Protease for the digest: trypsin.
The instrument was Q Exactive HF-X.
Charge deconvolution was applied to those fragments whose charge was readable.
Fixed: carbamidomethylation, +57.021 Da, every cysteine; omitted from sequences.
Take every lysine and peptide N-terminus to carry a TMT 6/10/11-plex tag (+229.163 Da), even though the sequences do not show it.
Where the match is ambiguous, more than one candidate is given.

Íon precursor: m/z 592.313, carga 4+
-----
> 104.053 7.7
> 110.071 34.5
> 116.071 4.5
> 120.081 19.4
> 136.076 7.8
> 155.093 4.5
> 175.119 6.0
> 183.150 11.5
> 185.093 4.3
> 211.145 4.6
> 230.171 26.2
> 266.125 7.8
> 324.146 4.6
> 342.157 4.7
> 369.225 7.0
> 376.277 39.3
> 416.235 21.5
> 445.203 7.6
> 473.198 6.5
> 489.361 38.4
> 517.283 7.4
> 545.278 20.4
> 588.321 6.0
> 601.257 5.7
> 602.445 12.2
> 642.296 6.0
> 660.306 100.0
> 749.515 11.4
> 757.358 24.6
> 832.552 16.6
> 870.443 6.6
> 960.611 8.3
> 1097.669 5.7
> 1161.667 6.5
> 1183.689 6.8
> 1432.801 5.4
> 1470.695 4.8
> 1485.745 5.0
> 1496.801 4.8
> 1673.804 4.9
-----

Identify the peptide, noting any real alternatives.
#1 ADEDPIMGFHQM[Oxidation]FLLK (0.95)

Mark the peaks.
[(104.053, "immonium M"), (110.071, "immonium H"), (120.081, "immonium F"), (183.150, "internal-PI-CO"), (211.145, "internal-PI"), (230.171, "cleaved tag"), (266.125, "internal-HQ"), (342.157, "internal-GFH"), (376.277, "y1"), (416.235, "b2"), (473.198, "internal-MGFH"), (489.361, "y2"), (517.283, "a3"), (545.278, "b3"), (602.445, "y3"), (642.296, "b4-H2O"), (660.306, "b4"), (749.515, "y4"), (757.358, "b5"), (832.552, "y5-CH4SO"), (870.443, "b6"), (960.611, "y6-CH4SO"), (1097.669, "y7-CH4SO"), (1161.667, "y7"), (1432.801, "y10-CH4SO"), (1470.695, "b11"), (1496.801, "y10")]

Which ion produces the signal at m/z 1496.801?
m/z 1496.801 is assigned as y10, that is, the last 10 residues (MGFHQMFLLK), charge 1+.

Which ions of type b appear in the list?
b2, b3, b4, b5, b6 and b11.

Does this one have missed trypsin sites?
None present.